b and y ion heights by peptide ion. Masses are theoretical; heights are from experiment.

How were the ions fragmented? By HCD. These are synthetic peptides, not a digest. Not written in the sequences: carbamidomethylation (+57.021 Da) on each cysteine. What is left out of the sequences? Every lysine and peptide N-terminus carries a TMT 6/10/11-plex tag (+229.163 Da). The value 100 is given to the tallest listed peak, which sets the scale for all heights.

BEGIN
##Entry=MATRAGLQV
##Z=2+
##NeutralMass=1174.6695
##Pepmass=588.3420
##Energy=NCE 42
|mass|intensity|Ion|
|:---|:---|:---|
|118.086|19|y1+|
|246.145|35|y2+|
|345.202|68|b4++|
|359.229|3|y3+|
|361.211|100|b1+|
|380.720|6|b5++|
|409.231|39|b6++|
|432.248|90|b2+|
|465.773|35|b7++|
|529.803|52|b8++|
|533.295|61|b3+|
|643.389|16|y6+|
|744.436|39|y7+|
|815.473|58|y8+|
|817.455|10|b6+|
|930.539|10|b7+|
END

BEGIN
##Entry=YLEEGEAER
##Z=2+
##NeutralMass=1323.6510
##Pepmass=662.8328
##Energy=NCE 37
|mass|intensity|Ion|
|:---|:---|:---|
|175.119|100|y1+|
|304.162|5|y2+|
|375.199|43|y3+|
|393.234|47|b1+|
|504.241|2|y4+|
|506.318|22|b2+|
|561.263|33|y5+|
|635.360|29|b3+|
|690.305|19|y6+|
|764.403|18|b4+|
|819.348|11|y7+|
|821.424|18|b5+|
|932.432|21|y8+|
|950.467|30|b6+|
|1021.504|12|b7+|
|1150.547|14|b8+|
END

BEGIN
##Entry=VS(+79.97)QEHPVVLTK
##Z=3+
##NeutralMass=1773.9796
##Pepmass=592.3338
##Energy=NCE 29
|mass|intensity|Ion|
|:---|:---|:---|
|329.239|6|b1+|
|376.276|37|y1+|
|443.302|58|y6++|
|445.702|53|b5++|
|477.323|74|y2+|
|494.229|16|b6++|
|511.832|9|y7++|
|543.763|37|b7++|
|576.353|2|y8++|
|590.407|99|y3+|
|593.297|38|b8++|
|640.382|2|y9++|
|649.839|8|b9++|
|689.476|100|y4+|
|753.338|14|b4+|
|788.544|14|y5+|
|885.597|37|y6+|
|890.397|31|b5+|
END

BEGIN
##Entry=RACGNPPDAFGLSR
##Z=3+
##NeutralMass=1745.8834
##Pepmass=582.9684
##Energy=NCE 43
|mass|intensity|Ion|
|:---|:---|:---|
|175.119|59|y1+|
|193.639|12|b1++|
|229.158|2|b2++|
|262.151|11|y2+|
|309.173|8|b3++|
|337.684|14|b4++|
|375.235|6|y3+|
|386.271|12|b1+|
|394.705|100|b5++|
|431.725|13|y8++|
|432.257|33|y4+|
|443.232|43|b6++|
|457.308|15|b2+|
|480.251|18|y9++|
|491.758|5|b7++|
|549.272|77|b8++|
|579.325|23|y5+|
|584.790|23|b9++|
|617.339|4|b3+|
|650.362|95|y6+|
|658.324|9|b10++|
|674.361|19|b4+|
|686.835|7|b11++|
|743.377|22|b12++|
|765.389|34|y7+|
|786.893|1|b13++|
|788.404|59|b5+|
|862.442|56|y8+|
|959.495|16|y9+|
|1097.536|4|b8+|
|1130.559|1|y11+|
END

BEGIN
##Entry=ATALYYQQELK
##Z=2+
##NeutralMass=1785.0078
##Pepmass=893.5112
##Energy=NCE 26
|mass|intensity|Ion|
|:---|:---|:---|
|301.207|44|b1+|
|376.276|76|y1+|
|402.255|36|b2+|
|473.292|65|b3+|
|489.360|53|y2+|
|586.376|100|b4+|
|618.402|34|y3+|
|746.461|41|y4+|
|749.440|87|b5+|
|874.520|47|y5+|
|912.503|43|b6+|
|1037.583|81|y6+|
|1040.561|35|b7+|
|1168.620|20|b8+|
|1200.646|80|y7+|
|1297.663|44|b9+|
|1313.730|40|y8+|
|1384.767|29|y9+|
|1410.747|31|b10+|
|1485.815|36|y10+|
END

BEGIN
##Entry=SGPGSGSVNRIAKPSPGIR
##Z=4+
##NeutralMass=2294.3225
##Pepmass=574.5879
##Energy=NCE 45
|mass|intensity|Ion|
|:---|:---|:---|
|175.119|100|y1+|
|288.203|5|y2+|
|313.685|4|y6++|
|317.202|28|b1+|
|374.224|55|b2+|
|442.277|27|y4+|
|492.314|7|y7++|
|527.832|23|y8++|
|528.298|34|b4+|
|529.309|15|y5+|
|542.000|2|y13+++|
|557.330|10|b13+++|
|564.802|15|b10++|
|584.374|20|y9++|
|590.018|3|y15+++|
|609.025|5|y16+++|
|615.330|17|b5+|
|618.691|13|b15+++|
|621.344|3|b11++|
|626.362|73|y6+|
|641.376|24|y17+++|
|656.862|8|b12++|
|660.383|20|y18+++|
|670.049|17|b17+++|
|672.351|31|b6+|
|707.744|9|b18+++|
|719.446|3|y11++|
|759.383|39|b7+|
|835.491|8|b13++|
|841.007|10|y14++|
|858.452|13|b8+|
|884.018|7|b14++|
|884.523|13|y15++|
|913.034|27|y16++|
|927.534|8|b15++|
|961.560|9|y17++|
|972.495|9|b9+|
|990.071|9|y18++|
|1054.657|8|y8+|
|1167.741|3|y9+|
|1312.717|3|b12+|
END

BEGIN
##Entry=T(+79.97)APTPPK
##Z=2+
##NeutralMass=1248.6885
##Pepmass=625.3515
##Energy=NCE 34
|mass|intensity|Ion|
|:---|:---|:---|
|376.276|21|y1+|
|411.184|42|b1+|
|473.328|10|y2+|
|482.221|21|b2+|
|570.381|100|y3+|
|671.429|6|y4+|
|680.322|4|b4+|
|768.482|51|y5+|
|839.519|31|y6+|
END

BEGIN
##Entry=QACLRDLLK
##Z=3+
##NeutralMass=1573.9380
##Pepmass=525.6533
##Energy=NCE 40
|mass|intensity|Ion|
|:---|:---|:---|
|245.184|2|y2++|
|358.229|36|b1+|
|359.239|5|y4++|
|376.276|100|y1+|
|429.266|46|b2+|
|429.745|16|b5++|
|437.290|3|y5++|
|487.258|55|b6++|
|489.360|76|y2+|
|493.832|8|y6++|
|543.800|11|b7++|
|573.847|6|y7++|
|589.297|64|b3+|
|600.342|12|b8++|
|602.444|45|y3+|
|609.366|59|y8++|
|702.381|31|b4+|
|717.471|46|y4+|
|873.572|1|y5+|
|973.509|4|b6+|
|1086.593|3|b7+|
|1199.677|4|b8+|
END

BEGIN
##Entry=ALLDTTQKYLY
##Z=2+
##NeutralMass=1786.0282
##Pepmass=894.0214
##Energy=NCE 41
|mass|intensity|Ion|
|:---|:---|:---|
|301.207|100|b1+|
|414.291|76|b2+|
|527.375|30|b3+|
|642.402|83|b4+|
|665.411|23|b8++|
|743.450|16|b5+|
|746.942|10|b9++|
|815.486|13|y4+|
|844.498|14|b6+|
|943.545|7|y5+|
|972.556|13|b7+|
|1044.593|5|y6+|
|1145.640|10|y7+|
|1260.667|4|y8+|
|1373.751|3|y9+|
|1486.835|2|y10+|
END

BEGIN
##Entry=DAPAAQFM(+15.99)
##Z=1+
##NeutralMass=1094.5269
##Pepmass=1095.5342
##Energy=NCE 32
|mass|intensity|Ion|
|:---|:---|:---|
|166.053|4|y1+|
|313.122|9|y2+|
|345.197|61|b1+|
|416.234|90|b2+|
|441.180|2|y3+|
|512.217|2|y4+|
|513.287|24|b3+|
|584.324|76|b4+|
|655.361|90|b5+|
|680.307|12|y6+|
|751.344|3|y7+|
|783.420|100|b6+|
|930.488|34|b7+|
END

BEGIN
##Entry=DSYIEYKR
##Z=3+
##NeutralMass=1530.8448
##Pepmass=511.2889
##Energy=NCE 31
|mass|intensity|Ion|
|:---|:---|:---|
|175.119|46|y1+|
|266.692|3|y2++|
|345.197|20|b1+|
|348.224|100|y3++|
|412.745|4|y4++|
|432.229|11|b2+|
|469.287|3|y5++|
|550.819|4|y6++|
|594.335|38|y7++|
|595.292|40|b3+|
|679.374|41|b7++|
|708.377|17|b4+|
|837.419|28|b5+|
|1000.482|2|b6+|
END

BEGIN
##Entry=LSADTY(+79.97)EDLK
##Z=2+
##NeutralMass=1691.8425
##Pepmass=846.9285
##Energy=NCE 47
|mass|intensity|Ion|
|:---|:---|:---|
|343.254|100|b1+|
|376.276|81|y1+|
|430.286|79|b2+|
|489.360|84|y2+|
|501.323|25|b3+|
|604.387|19|y3+|
|616.350|92|b4+|
|717.398|19|b5+|
|733.429|10|y4+|
|1204.497|6|b8+|
END